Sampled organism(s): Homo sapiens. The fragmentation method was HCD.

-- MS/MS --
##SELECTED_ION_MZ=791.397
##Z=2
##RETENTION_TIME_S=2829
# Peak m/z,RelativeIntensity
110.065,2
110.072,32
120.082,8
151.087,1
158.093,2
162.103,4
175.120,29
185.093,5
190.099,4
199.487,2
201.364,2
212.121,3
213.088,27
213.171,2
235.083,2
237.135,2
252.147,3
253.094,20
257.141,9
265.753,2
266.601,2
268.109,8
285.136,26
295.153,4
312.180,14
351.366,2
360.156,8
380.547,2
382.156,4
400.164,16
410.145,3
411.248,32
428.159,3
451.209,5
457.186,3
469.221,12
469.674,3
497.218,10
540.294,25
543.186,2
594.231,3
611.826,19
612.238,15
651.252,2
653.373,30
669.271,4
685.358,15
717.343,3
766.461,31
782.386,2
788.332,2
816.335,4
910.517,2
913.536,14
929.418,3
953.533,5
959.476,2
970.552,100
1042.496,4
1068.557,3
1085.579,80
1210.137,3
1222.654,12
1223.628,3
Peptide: PDFHDGFLLEVHR
How sure: almost certain
Modifications: none
Share of listed intensity explained: 88%
Bond coverage: 11 of 12
From protein: Centrosomal protein of 76 kDa (CEP76, Q8TAP6)
Species: Homo sapiens
Assigned peaks:
970.552,y8
1085.579,y9
110.072,immonium H
411.248,y3
766.461,y6
653.373,y5
175.120,y1
213.088,b2
285.136,int. FH
540.294,y4
253.094,int. HD
611.826,y10++
400.164,int. DFH
612.238,b5
685.358,y11++
913.536,y7
312.180,y2
469.221,a4
497.218,b4
257.141,int. FH-CO
360.156,b3
120.082,immonium F
953.533,y8-NH3
185.093,a2
669.271,b6
1042.496,b9
816.335,b7
295.153,y2-NH3
457.186,int. FHDG
929.418,b8
1068.557,y9-NH3
594.231,b5-H2O
782.386,prec-H2O++
237.135,int. VH
651.252,b6-H2O
158.093,y1-NH3